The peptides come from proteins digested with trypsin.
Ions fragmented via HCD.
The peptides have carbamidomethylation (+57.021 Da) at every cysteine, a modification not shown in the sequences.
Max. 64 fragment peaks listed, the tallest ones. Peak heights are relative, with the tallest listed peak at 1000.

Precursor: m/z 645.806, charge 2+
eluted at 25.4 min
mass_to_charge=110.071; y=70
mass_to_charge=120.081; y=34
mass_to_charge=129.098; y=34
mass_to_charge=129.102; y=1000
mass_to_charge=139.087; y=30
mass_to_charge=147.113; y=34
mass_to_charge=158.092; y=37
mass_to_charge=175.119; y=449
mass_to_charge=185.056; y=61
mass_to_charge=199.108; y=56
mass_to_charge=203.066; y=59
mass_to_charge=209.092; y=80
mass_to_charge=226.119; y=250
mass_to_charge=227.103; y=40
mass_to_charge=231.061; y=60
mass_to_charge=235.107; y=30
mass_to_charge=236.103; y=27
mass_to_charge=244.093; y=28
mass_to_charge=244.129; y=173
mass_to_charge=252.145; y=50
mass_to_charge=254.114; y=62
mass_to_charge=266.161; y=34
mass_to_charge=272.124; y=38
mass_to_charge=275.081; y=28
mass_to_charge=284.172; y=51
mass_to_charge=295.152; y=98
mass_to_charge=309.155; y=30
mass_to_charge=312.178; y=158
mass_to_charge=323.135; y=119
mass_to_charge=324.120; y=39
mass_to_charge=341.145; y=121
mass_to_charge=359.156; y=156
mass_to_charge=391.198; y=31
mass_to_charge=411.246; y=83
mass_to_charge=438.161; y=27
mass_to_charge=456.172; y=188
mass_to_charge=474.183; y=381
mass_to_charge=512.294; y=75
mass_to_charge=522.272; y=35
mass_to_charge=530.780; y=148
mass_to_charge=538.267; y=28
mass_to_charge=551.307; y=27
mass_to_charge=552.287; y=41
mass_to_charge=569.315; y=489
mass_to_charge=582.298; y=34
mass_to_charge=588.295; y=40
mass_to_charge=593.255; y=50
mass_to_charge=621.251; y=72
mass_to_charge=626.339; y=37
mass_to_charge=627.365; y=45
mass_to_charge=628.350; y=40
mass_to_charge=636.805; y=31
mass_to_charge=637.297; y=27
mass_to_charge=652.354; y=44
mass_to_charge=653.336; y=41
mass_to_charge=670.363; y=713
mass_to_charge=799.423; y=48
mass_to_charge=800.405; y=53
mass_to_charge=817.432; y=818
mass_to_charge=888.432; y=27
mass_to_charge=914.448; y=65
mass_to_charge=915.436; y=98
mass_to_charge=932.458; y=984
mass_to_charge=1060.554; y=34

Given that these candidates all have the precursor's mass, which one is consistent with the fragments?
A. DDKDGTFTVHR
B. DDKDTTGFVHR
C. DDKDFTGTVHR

Answer: C, DDKDFTGTVHR. Compare the matched b and y ions: 12 for A, 11 for B and 15 for C.

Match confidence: very high, 99%
Peak annotations: imm. H 110.071, imm. F 120.081, y1-NH3 158.092, y1 175.119, a2 203.066, b2 231.061, internal DK 244.129, y2-NH3 295.152, y2 312.178, b3-H2O 341.145, b3 359.156, internal KDF 391.198, y3 411.246, b4-H2O 456.172, b4 474.183, y4 512.294, y9-NH3²⁺ 522.272, y9²⁺ 530.780, y5-H2O 551.307, y5-NH3 552.287, y5 569.315, y10²⁺ 588.295, a5 593.255, b5 621.251, precursor-H2O²⁺ 636.805, precursor-NH3²⁺ 637.297, y6-H2O 652.354, y6-NH3 653.336, y6 670.363, y7-H2O 799.423, y7-NH3 800.405, y7 817.432, y8-H2O 914.448, y8-NH3 915.436, y8 932.458, y9 1060.554